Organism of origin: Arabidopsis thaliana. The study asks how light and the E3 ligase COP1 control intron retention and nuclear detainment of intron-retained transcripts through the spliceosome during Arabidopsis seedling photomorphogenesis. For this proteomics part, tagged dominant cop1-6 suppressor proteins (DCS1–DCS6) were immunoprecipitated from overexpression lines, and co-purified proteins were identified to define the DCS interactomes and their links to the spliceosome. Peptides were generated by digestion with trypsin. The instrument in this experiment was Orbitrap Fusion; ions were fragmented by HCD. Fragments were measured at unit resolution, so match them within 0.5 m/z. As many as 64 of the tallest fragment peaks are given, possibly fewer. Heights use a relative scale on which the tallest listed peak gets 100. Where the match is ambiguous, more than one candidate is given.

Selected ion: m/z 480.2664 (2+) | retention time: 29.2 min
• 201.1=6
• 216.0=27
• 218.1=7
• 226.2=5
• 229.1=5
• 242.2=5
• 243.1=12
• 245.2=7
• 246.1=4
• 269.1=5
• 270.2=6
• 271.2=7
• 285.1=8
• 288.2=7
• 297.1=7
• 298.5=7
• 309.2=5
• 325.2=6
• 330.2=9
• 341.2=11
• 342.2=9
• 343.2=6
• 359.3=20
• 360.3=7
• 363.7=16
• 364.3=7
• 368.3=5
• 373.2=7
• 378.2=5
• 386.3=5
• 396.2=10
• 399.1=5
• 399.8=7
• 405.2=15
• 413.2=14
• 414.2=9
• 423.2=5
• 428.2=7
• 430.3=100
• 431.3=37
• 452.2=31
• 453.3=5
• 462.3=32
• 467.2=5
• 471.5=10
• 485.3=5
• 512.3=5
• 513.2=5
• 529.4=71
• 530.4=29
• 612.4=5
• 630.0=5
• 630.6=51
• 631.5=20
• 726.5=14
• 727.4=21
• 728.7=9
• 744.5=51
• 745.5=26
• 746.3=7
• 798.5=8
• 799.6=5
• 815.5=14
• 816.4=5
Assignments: 430.3: y4, 529.4: y5, 744.5: y7, 630.6: y6, 216.0: b3, 745.5: y7 13C, 359.3: y3, 631.5: y6 13C, 726.5: y7-H2O, 413.2: b5-H2O, 815.5: y8, 341.2: y3-H2O, 471.5: prec-H2O++, 330.2: b4, 798.5: y8-NH3, 360.3: y3 13C, 288.2: y2, 270.2: y2-H2O, 816.4: y8 13C, 612.4: y6-H2O, 799.6: y8-NH3 13C
Likeliest peptide: SGANTVAAIR
ID confidence: 0.99
Modified residues: none
Theoretical neutral mass: 958.5196 Da
Observed mass: 958.518 Da
Cleavage: one end was not made by the enzyme